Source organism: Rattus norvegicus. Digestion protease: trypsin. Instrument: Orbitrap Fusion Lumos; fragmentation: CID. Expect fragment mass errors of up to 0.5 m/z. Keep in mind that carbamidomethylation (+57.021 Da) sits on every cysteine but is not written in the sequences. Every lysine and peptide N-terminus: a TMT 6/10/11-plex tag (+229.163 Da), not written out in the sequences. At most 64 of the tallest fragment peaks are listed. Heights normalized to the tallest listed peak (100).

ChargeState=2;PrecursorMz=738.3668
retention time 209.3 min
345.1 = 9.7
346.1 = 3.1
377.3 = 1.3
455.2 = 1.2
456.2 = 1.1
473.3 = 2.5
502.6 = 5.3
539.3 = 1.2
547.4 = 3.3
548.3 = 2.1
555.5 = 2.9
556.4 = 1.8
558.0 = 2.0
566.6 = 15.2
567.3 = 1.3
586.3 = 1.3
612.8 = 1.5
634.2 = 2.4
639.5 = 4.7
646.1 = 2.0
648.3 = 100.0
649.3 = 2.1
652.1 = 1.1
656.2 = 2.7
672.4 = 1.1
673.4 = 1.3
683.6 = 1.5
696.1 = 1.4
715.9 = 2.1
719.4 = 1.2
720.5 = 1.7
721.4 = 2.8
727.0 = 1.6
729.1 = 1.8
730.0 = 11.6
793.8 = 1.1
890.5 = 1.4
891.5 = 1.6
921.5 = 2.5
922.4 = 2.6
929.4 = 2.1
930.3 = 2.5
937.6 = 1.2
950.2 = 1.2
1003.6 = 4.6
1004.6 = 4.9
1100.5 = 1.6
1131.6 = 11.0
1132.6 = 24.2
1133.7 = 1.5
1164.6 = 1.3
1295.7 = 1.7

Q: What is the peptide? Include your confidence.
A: FGIGDGNLQYY [confident, 99%]

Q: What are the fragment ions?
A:
m/z 345.1: y2
m/z 473.3: y3
m/z 929.4: y8
m/z 547.4: b3
m/z 719.4: b5
m/z 890.5: b7
m/z 1003.6: b8
m/z 1131.6: b9

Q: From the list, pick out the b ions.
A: b3, b5, b7, b8 and b9.